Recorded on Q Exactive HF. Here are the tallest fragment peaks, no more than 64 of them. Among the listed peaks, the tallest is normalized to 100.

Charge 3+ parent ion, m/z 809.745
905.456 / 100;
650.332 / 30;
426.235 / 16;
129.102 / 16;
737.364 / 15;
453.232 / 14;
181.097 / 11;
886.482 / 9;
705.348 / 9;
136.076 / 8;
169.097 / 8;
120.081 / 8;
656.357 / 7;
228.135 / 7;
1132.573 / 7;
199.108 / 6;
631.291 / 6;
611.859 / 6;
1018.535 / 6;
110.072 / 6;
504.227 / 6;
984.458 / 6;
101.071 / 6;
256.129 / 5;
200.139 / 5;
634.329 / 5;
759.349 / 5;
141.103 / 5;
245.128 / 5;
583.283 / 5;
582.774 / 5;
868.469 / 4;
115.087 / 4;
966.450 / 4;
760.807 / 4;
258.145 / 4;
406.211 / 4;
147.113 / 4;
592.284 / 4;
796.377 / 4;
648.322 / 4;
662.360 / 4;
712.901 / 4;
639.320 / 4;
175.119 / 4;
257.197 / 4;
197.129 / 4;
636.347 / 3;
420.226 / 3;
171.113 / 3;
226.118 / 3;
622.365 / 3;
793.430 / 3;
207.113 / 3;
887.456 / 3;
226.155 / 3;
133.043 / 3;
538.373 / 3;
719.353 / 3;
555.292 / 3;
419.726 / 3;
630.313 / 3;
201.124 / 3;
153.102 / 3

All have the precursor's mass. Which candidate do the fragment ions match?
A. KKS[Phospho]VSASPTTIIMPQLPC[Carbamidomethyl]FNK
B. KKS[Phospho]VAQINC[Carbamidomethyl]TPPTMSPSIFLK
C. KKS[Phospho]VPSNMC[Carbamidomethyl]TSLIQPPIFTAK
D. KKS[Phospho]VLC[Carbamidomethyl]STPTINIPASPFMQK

The peptide is KKS[Phospho]VLC[Carbamidomethyl]STPTINIPASPFMQK (D).

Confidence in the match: 0.98
Peak annotations:
147.113,y1 +K
406.211,y3 +MQ
650.332,y5 +PF
737.364,y6 +S
905.456,y8 +PA
453.232,y8++
1018.535,y9 +I
1132.573,y10 +N
257.197,b2 +KK
129.102,b2++
636.347,b5 +S[Phospho]VL
796.377,b6 +C[Carbamidomethyl]
984.458,b8 +ST
648.322,b11++ +PTI
705.348,b12++ +N
258.145,y2-NH3
719.353,y6-H2O
538.373,b5-H3PO4
886.482,b8-H3PO4
966.450,b8-H2O
582.774,b10-H2O++
639.320,b11-H2O++
656.357,b12-H3PO4++
712.901,b13-H3PO4++
141.103,internal-PA-CO
169.097,internal-PA
171.113,internal-TP-CO
181.097,internal-TP-H2O
199.108,internal-TP
200.139,internal-IN-CO
228.135,internal-IN
245.128,internal-PF
256.129,internal-PAS
426.235,internal-PTIN
504.227,internal-PFMQ
631.291,internal-PASPFM
101.071,Q immonium
120.081,F immonium
133.043,C(cam) immonium
583.283,b10-H2O++ M+1